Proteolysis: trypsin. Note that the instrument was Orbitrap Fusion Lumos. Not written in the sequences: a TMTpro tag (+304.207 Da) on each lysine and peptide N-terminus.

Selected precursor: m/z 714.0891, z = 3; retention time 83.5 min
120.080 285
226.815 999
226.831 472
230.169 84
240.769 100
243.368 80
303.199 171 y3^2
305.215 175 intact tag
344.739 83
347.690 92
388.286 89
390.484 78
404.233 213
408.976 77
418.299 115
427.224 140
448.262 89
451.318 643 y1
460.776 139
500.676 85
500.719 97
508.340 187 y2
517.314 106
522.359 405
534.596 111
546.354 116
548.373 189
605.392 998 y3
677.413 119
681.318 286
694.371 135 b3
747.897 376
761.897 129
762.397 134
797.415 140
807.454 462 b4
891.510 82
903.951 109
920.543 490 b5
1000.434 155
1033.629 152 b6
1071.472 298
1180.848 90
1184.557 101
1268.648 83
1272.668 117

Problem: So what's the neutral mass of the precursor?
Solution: It comes to 2139.245 Da, via (m/z − 1.00728) × 3.

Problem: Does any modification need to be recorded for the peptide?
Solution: Reportable modification: yes; oxidation on M1.

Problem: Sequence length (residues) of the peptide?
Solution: The peptide is 14 residues long.

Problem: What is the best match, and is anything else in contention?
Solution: M(ox)ELLLLSNSTLPGK
Certainty: very high, 99%
Could also be: -

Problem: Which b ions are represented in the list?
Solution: b3, b4, b5 and b6.

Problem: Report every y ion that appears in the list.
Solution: y1, y2 and y3.

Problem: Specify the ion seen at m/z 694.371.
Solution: m/z 694.371: b3, the first 3 residues (MEL), charge 1+.

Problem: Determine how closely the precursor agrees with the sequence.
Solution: Theory gives m/z 714.0896; the error is then -0.7 ppm.